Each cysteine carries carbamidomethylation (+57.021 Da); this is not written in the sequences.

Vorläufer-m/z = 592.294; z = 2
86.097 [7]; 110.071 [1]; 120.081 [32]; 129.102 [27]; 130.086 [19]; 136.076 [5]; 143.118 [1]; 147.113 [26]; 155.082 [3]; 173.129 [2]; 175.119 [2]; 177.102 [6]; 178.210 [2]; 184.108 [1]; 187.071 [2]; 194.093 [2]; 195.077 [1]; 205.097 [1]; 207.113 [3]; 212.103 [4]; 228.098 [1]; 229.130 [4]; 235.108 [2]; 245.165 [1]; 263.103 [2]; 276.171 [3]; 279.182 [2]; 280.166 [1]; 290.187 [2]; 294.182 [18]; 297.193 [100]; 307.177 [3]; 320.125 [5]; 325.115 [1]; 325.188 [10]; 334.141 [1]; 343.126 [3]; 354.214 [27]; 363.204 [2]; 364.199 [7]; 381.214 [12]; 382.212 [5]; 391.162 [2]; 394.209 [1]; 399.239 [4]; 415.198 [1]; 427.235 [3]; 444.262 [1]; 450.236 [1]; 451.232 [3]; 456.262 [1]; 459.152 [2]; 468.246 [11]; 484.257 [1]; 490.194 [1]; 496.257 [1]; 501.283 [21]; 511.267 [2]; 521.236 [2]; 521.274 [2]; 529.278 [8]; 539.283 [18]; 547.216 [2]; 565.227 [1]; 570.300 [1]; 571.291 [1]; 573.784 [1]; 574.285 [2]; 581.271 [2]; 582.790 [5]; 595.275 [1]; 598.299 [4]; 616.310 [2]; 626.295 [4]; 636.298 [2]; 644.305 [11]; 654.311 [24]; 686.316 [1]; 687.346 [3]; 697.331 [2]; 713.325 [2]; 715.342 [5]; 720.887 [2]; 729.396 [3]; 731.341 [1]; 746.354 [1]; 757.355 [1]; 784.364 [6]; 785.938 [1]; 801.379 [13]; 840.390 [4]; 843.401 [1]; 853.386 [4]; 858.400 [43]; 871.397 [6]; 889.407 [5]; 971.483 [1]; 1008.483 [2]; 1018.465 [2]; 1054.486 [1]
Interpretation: [Acetyl]-N[Deamidated]IKESTSSFK, 0.98
Modified residues: acetylation on the N-terminus and deamidation on N1
Cleavages seen: 4 of 9
Measured neutral mass: 1182.573 Da
Order not shown by the fragments: N1-T6
Peaks accounted for: 120.081 (imm. F) | 129.102 (y1-H2O) | 147.113 (y1) | 130.086 (y1-NH3) | 294.182 (y2) | 381.214 (y3) | 468.246 (y4) | 86.097 (imm. L/I) | 382.212 (y3+i) | 276.171 (y2-H2O) | 363.204 (y3-H2O) | 450.236 (y4-H2O)

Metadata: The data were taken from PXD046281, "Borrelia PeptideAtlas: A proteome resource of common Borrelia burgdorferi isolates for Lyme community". Sample species: Borreliella burgdorferi. Recorded for this sample: run type: fraction series; strain: B31-5A4; extract: total proteome, high pH reversed-phase fractionation; fraction: fraction 5.